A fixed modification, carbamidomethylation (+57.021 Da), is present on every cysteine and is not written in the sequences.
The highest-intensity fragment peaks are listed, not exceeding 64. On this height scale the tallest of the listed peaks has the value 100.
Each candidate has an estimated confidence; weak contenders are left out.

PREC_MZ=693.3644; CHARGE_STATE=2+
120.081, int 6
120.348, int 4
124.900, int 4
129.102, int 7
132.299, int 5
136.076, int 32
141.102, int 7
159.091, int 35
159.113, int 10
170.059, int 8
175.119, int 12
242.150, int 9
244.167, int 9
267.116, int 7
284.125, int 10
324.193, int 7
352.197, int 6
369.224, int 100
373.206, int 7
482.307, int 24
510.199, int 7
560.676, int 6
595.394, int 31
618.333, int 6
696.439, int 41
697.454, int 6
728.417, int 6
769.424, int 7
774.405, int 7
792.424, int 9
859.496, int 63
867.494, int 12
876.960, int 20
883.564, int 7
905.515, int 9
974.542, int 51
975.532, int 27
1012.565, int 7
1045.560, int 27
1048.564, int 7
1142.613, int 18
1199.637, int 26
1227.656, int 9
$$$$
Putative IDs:
  WGPADYTLLPPR, secure, 99%
Molecular formula: C66H96N16O17
Theoretical neutral mass: 1384.7139 Da
Intensity explained: 66%
Bonds covered: 10 of 11
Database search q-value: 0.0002
Taxon: Trichoplusia ni
Order taken from the database: none
Assignments:
m/z 136.076: imm Y
m/z 159.091: imm W
m/z 175.119: y(1)
m/z 284.125: int PAD
m/z 352.197: y(3)-NH3
m/z 369.224: y(3)
m/z 482.307: y(4)
m/z 595.394: y(5)
m/z 696.439: y(6)
m/z 859.496: y(7)
m/z 974.542: y(8)
m/z 1045.560: y(9)
m/z 1142.613: y(10)
m/z 1199.637: y(11)

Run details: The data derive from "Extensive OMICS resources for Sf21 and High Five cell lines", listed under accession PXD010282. Organisms in this study: Spodoptera frugiperda and Trichoplusia ni. The sample: strain: High Five; material: cells; extract: tryptic peptides, high pH reversed-phase prefractionated; method: MaxQuant Andromeda peak list, HCD FTMS. Proteolysis was carried out with trypsin. Fragment peaks have been charge-reduced to 1+ wherever their charge could be determined.